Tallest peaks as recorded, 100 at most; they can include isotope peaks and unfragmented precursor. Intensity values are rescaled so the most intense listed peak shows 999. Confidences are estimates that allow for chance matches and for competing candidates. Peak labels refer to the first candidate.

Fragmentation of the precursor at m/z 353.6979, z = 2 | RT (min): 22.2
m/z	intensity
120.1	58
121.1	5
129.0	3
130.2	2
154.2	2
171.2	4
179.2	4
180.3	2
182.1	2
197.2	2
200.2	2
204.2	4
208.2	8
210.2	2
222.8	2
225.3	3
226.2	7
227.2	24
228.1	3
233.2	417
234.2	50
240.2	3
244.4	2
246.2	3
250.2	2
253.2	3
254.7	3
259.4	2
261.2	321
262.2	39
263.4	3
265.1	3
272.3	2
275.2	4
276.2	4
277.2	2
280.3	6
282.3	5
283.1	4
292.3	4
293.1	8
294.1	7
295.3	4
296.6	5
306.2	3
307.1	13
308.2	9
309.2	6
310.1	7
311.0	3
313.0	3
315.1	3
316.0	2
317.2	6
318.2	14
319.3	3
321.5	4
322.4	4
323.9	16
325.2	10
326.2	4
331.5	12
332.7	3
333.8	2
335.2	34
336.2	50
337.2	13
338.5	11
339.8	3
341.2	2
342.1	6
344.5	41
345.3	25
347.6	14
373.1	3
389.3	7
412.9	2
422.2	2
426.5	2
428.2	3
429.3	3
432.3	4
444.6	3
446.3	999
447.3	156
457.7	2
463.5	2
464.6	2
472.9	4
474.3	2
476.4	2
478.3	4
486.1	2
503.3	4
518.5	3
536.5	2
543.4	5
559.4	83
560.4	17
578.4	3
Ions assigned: y(5) 446.3; y(6) +L 559.4; b(2) +FL 261.2; a(2) 233.2; y(5) isotope 447.3; y(6) isotope 560.4
Peptide: FLGNAGK (very high, 98%)
Calculated monoisotopic mass: 705.3810 Da | Error: +0.4 ppm | Share of listed intensity explained: 74% | Bond coverage: 2 of 6 | Residues the ladder does not order: G3-K7

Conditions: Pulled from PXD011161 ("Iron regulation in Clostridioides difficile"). Species sampled: Clostridioides difficile 050-P50-2011. Sample conditions: material: cells (cytoplasmic proteome); genotype: wild type; treatment: high iron; dose: 15 µM iron; time: exponential growth phase; medium: Clostridium difficile minimal medium (CDMM). Enzymatic digestion was performed using trypsin. MS/MS on LTQ Orbitrap Elite, fragmentation by CID. Low-resolution MS/MS; allow 0.5 m/z on fragment masses.